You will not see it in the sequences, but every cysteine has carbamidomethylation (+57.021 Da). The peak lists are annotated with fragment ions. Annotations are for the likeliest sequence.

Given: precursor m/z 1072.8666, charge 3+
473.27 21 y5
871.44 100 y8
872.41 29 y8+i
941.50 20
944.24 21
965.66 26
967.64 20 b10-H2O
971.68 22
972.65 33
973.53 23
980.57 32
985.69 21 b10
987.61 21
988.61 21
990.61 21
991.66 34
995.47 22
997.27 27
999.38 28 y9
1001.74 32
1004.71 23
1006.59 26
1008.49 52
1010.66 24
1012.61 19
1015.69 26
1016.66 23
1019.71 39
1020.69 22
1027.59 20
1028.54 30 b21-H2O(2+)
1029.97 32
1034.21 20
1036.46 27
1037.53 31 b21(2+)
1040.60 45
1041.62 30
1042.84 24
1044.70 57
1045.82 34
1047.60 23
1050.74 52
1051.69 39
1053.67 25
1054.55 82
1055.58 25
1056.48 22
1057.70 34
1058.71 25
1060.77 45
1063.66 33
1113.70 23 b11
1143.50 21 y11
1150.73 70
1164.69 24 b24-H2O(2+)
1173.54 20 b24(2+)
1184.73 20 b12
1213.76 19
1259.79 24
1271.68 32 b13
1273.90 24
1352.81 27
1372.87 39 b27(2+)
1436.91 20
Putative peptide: ILPPLEGPPAQASPSSTMLGEGSQPDWPGGSR, probable, 90%
Error: +6.9 ppm | Matched intensity: 24% | Neutral mass: 3215.578 Da

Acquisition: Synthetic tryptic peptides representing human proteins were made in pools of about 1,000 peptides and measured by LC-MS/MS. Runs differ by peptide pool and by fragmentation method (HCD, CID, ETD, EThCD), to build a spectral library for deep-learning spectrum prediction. Experimental condition: run type: standard; material: synthetic tryptic peptide pool. The spectra come from Orbitrap Fusion ETD, and fragmentation was by CID. Fragment m/z values are accurate only to about 0.5. The peptides are synthetic standards.